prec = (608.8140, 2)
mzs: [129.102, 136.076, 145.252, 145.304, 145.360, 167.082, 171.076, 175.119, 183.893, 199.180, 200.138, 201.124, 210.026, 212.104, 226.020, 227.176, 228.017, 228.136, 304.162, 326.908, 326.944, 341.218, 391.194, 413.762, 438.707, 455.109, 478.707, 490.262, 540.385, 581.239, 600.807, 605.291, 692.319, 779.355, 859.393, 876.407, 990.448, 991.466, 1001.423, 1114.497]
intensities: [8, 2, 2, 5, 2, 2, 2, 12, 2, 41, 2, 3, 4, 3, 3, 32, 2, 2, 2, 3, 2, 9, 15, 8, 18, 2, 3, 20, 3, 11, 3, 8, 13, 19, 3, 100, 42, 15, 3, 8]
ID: LLNPSSDVSER
Match probability: 99%
Other contenders: n/a
Modified residues: none
Chemical formula: C50H85N15O20
Monoisotopic mass: 1215.6095 Da
Share of listed intensity explained: 77%
Bond coverage: 9 of 10
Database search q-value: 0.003
Taxon: Homo sapiens
Neutral mass: 1215.613 Da
Identified fragments: 175.119 y1; 199.180 a2; 200.138 int(LN-CO); 212.104 int(NP); 227.176 b2; 228.136 int(LN); 304.162 y2; 341.218 b3; 391.194 y3; 438.707 y8++; 490.262 y4; 605.291 y5; 692.319 y6; 779.355 y7; 876.407 y8; 990.448 y9

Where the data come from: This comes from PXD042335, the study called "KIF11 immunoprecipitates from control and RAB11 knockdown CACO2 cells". The biological source of the sample is Homo sapiens. Conditions of this sample: strain: Caco2; material: cell lysate immunoprecipitate; genotype: control; treatment: anti-KIF11 immunoprecipitation. Digested with trypsin. Instrument used: Q Exactive HF. Fragmentation used: HCD.